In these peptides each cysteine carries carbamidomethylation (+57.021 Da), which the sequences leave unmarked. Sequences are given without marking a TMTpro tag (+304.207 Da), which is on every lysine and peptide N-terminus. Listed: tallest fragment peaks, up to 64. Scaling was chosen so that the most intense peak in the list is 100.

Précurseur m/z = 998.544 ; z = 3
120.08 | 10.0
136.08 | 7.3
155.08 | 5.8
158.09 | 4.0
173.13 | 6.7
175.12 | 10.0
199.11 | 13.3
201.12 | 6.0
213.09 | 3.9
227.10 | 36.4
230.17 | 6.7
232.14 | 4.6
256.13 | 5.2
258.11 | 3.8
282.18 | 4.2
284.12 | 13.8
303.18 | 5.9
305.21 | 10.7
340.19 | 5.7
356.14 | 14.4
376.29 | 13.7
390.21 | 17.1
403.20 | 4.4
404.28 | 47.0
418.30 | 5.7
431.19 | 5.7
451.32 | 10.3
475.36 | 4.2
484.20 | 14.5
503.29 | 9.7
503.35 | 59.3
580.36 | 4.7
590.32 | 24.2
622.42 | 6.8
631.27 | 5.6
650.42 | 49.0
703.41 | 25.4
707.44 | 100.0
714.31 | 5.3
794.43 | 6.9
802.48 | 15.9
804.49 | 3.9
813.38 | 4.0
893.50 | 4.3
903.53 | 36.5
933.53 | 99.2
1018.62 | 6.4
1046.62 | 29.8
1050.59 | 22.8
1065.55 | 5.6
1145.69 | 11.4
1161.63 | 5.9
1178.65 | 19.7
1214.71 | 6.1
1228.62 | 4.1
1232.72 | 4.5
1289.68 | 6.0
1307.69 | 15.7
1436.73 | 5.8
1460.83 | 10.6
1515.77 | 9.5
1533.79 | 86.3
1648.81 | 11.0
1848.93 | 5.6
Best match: VVFGPELVSLDPEEQFTVLSLSAGR, 99%
PTMs: only the fixed ones; Calculated mass: 2992.6082 Da; Matched intensity: 92%; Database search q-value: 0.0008; From protein: Major vault protein (Mvp, Q9EQK5); Protein's organism: Mus musculus; Neutral mass: 2992.610 Da
Fragment assignments:
120.08 immonium F
155.08 int. GP
158.09 y1-NH3
173.13 int. SL-CO
175.12 y1
199.11 int. PE-CO
201.12 int. SL
213.09 int. DP
227.10 int. PE
232.14 y2
258.11 int. EQ
284.12 int. GPE
303.18 y3
305.21 tag ion
340.19 int. PEL
356.14 int. PEE
376.29 a1
390.21 y4
404.28 b1
431.19 int. FGPE
475.36 a2
484.20 int. PEEQ
503.29 y5
503.35 b2
590.32 y6
622.42 a3
631.27 int. PEEQF
650.42 b3
703.41 y7
707.44 b4
802.48 y8
804.49 b5
903.53 y9
933.53 b6
1018.62 a7
1046.62 b7
1050.59 y10
1145.69 b8
1161.63 y11-NH3
1178.65 y11
1214.71 b9-H2O
1232.72 b9
1289.68 y12-H2O
1307.69 y12
1436.73 y13
1460.83 b11
1515.77 y14-H2O
1533.79 y14
1648.81 y15
1848.93 y17

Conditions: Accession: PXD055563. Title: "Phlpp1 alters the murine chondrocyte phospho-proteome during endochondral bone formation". The sample was sourced from Mus musculus. Sample conditions: material: chondrocytes; extract: total protein (unenriched); fraction: 09. The sample was digested using trypsin. Which instrument? Orbitrap Fusion Lumos.